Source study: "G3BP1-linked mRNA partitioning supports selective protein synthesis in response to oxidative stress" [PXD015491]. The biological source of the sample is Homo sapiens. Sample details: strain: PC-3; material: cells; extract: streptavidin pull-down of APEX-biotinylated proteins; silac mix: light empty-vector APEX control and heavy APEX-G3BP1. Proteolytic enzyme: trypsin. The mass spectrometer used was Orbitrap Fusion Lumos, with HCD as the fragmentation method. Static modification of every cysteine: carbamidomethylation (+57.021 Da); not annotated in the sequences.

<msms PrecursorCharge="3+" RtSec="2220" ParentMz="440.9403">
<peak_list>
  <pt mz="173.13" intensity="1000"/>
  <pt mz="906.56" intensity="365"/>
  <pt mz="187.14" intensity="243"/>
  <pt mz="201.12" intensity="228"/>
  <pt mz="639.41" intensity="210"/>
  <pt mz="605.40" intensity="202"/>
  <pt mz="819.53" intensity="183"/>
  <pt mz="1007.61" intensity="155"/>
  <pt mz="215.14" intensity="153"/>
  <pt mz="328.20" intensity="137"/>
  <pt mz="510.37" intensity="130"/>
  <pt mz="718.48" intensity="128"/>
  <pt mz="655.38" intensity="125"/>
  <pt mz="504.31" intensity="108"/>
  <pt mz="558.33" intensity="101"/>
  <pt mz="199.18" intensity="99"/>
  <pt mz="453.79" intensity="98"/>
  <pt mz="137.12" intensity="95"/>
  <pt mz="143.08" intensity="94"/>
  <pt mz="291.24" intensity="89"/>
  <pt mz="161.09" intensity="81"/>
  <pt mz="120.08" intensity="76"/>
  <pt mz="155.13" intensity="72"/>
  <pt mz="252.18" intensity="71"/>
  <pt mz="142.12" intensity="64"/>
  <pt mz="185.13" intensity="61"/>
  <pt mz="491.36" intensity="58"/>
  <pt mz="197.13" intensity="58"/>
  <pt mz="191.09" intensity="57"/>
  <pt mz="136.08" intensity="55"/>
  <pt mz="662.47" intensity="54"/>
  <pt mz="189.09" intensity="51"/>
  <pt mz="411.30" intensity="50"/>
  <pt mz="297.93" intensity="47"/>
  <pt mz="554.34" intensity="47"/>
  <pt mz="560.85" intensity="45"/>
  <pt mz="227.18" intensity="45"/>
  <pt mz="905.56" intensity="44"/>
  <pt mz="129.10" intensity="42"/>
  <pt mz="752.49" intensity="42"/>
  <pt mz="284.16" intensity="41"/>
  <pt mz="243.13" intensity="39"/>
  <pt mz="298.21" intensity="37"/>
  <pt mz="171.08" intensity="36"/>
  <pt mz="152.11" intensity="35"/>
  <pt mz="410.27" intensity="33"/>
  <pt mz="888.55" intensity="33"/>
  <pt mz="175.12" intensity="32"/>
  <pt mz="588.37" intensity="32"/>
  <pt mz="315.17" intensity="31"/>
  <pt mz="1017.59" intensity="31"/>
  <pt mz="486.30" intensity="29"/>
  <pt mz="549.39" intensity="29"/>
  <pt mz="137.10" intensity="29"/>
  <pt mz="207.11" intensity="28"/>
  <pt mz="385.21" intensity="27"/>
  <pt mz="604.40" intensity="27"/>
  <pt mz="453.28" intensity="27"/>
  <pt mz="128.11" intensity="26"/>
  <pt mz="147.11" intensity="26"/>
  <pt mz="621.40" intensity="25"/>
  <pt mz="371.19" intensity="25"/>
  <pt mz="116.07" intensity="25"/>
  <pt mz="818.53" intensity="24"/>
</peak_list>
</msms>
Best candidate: SLLTSTINSIK(+8.01)K(+8.01)
Confidence in the match: 99%
Mods: a heavy SILAC label on K11 and a heavy SILAC label on K12
Chemical formula: C45[13C]12H105N11[15N]4O19
Calculated monoisotopic mass: 1319.7995 Da
Intensity explained: 64%
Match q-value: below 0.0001
Residues the ladder does not order: S1-L2, S9-I10
Marked peaks: 173.13 (a2+) | 906.56 (y8+) | 187.14 (LT-CO internal) | 201.12 (b2+) | 605.40 (y5+) | 819.53 (y7+) | 1007.61 (y9+) | 215.14 (LT internal) | 718.48 (y6+) | 504.31 (y9++) | 199.18 (LL-CO internal) | 453.79 (y8++) | 137.12 (y1-H2O+) | 291.24 (y2+) | 161.09 (TS-CO internal) | 155.13 (y1+) | 491.36 (y4+) | 197.13 (LT-H2O internal) | 189.09 (TS internal) | 560.85 (y10++) | 227.18 (LL internal) | 171.08 (TS-H2O internal) | 410.27 (y7++) | 888.55 (y8-H2O+) | 588.37 (y5-NH3+) | 315.17 (INS internal)